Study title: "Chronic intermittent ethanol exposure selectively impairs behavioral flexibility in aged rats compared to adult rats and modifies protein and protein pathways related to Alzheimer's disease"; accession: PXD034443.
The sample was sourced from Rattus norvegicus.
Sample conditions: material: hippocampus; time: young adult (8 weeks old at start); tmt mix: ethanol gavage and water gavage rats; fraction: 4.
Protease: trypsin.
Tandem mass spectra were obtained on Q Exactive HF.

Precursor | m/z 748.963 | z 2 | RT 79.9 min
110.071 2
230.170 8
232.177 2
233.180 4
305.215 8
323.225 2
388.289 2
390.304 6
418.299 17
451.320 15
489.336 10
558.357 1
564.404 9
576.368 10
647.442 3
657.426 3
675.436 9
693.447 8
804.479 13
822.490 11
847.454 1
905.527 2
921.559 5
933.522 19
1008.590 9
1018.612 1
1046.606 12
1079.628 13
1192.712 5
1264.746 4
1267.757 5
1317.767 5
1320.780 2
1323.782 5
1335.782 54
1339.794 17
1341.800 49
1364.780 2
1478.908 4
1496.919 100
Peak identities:
* 451.320 = y(1)
* 564.404 = y(2)
* 693.447 = y(3)
* 822.490 = y(4)
* 921.559 = y(5)
* 1008.590 = y(6)
* 1079.628 = y(7)
* 418.299 = b(1)
* 489.336 = b(2)
* 576.368 = b(3)
* 675.436 = b(4)
* 804.479 = b(5)
* 933.522 = b(6)
* 1046.606 = b(7)
* 558.357 = b(3)-H2O
* 657.426 = b(4)-H2O
* 390.304 = a(1)
* 647.442 = a(4)
* 905.527 = a(6)
* 1018.612 = a(7)
* 1496.919 = precursor
* 305.215 = intact tag
Peptide call: [TMTpro]-LASVEELK[TMTpro]
Conf.: almost certain, 99%
Modified residues: a TMTpro tag on the N-terminus and a TMTpro tag on K8
Chemical formula: C55[13C]14H119N11[15N]4O20
Calculated monoisotopic mass: 1495.9107 Da
Matched intensity: 62%
Cleavages seen: 7 of 7
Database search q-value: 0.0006
Neutral mass: 1495.911 Da
Peptide ends: one end was not made by the enzyme